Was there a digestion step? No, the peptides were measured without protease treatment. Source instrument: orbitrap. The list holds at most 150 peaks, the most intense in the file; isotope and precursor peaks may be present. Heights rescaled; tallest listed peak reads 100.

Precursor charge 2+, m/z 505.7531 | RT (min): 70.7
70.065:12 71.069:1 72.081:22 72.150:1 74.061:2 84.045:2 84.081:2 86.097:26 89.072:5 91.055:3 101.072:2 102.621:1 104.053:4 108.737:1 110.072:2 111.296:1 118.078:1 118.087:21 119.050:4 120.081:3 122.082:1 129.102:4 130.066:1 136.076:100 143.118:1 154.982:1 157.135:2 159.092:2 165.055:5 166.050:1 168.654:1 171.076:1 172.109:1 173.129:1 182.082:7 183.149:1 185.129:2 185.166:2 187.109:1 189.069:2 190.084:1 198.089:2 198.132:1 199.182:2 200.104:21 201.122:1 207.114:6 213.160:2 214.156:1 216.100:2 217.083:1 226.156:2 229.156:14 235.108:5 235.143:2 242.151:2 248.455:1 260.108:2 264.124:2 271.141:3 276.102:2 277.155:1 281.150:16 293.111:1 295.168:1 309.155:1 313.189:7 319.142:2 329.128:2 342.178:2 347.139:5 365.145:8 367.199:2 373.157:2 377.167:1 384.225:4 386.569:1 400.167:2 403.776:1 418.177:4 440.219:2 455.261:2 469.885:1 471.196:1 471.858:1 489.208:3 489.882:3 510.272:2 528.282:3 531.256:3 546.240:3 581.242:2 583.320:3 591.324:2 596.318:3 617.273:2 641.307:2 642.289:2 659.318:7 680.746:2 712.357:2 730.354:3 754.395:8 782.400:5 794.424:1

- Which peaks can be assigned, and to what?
  y1	118.087
y2	281.150
b2	200.104
b3	313.189
b4	384.225
b6	528.282
b7	659.318
b8	730.354
b4-NH3	367.199
b6-H2O	510.272
b7-H2O	641.307
b7-NH3	642.289
a2	172.109
internal IA-CO	157.135
internal IA	185.129
internal GM	189.069
internal ASG-H2O	198.089
internal AY-CO	207.114
internal QI-CO	214.156
internal ASG	216.100
internal AY	235.108
internal QI	242.151
internal GMA	260.108
internal SGM	276.102
internal ASGM	347.139
imm. V	72.081
imm. Q-NH3	84.045
imm. L/I	86.097
imm. Q	101.072
imm. M	104.053
imm. Y	136.076

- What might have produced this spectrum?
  {"AQIASGMAYV": "almost certain, 99%"}

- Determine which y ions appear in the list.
  y1 and y2.

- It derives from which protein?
  Proto-oncogene tyrosine-protein kinase Src (SRC, P12931), residues 371 to 380.